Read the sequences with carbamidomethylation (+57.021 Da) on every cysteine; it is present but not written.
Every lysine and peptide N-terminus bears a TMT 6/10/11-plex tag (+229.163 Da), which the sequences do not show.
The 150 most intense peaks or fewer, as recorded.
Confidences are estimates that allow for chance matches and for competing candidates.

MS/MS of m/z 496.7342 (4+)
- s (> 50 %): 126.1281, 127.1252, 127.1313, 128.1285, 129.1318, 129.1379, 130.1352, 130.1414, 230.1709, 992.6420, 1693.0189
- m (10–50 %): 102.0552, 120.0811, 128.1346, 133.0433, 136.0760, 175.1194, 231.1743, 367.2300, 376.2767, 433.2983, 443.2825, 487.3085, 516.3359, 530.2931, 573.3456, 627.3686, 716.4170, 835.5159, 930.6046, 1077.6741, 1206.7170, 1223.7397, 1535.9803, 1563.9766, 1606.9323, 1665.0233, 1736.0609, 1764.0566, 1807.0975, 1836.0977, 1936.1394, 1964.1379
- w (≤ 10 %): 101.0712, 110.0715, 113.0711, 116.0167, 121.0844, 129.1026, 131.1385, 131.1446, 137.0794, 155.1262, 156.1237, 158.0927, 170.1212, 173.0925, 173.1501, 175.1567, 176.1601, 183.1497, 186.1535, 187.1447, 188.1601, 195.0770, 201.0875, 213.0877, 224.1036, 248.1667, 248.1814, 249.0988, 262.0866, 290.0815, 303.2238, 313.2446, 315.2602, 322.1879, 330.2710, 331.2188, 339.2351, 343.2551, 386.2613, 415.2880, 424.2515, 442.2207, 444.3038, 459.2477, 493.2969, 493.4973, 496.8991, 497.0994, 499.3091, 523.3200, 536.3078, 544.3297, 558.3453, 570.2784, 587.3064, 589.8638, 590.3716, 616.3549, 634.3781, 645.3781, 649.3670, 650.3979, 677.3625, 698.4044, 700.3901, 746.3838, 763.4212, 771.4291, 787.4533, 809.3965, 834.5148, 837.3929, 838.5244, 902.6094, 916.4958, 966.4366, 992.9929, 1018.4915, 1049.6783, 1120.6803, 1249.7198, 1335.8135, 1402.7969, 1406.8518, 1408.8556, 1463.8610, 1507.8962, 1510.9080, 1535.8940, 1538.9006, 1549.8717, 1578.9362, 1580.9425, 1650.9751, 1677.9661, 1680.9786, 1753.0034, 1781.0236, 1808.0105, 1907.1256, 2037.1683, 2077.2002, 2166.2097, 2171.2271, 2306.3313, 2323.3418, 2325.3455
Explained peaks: {"101.0712": "immonium Q", "102.0552": "immonium E", "110.0715": "immonium H", "120.0811": "immonium F", "121.0844": "immonium F M+1", "126.1281": "tag reporter", "127.1252": "tag reporter", "127.1313": "tag reporter", "128.1285": "tag reporter", "128.1346": "tag reporter", "129.1318": "tag reporter", "129.1379": "tag reporter", "130.1352": "tag reporter", "130.1414": "tag reporter", "131.1385": "tag reporter", "131.1446": "tag reporter", "133.0433": "immonium C(cam)", "136.0760": "immonium Y", "137.0794": "immonium Y M+1", "158.0927": "y1-NH3", "175.1194": "y1", "230.1709": "whole tag", "231.1743": "whole tag M+1", "322.1879": "y2", "339.2351": "a1", "367.2300": "b1", "442.2207": "y3-NH3", "459.2477": "y3", "530.2931": "b2", "570.2784": "y4-NH3", "587.3064": "y4", "649.3670": "a3", "677.3625": "b3", "700.3901": "y5", "771.4291": "y6", "809.3965": "a4", "837.3929": "b4", "966.4366": "b5", "1018.4915": "y8"}
Possible sequences:
* HYFCESCALQHFR: 90%
PTMs: only the fixed ones
Elemental formula: C85[13C]4H127N24[15N]O23S2
Theoretical neutral mass: 1982.9083 Da
Backbone bonds with an ion: 11 of 12
From protein: E3 ubiquitin-protein ligase RNF113A (RNF113A, O15541)
Species: Homo sapiens
Stretches of unproven order: S6-C7

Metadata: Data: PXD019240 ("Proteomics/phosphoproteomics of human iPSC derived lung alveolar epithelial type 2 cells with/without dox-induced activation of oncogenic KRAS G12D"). The sample derives from Homo sapiens. Peptides were produced with trypsin as the protease. Analysis was carried out on Q Exactive HF-X. Peaks come from MaxQuant's processed lists, in which most multiply charged fragments are given as 1+.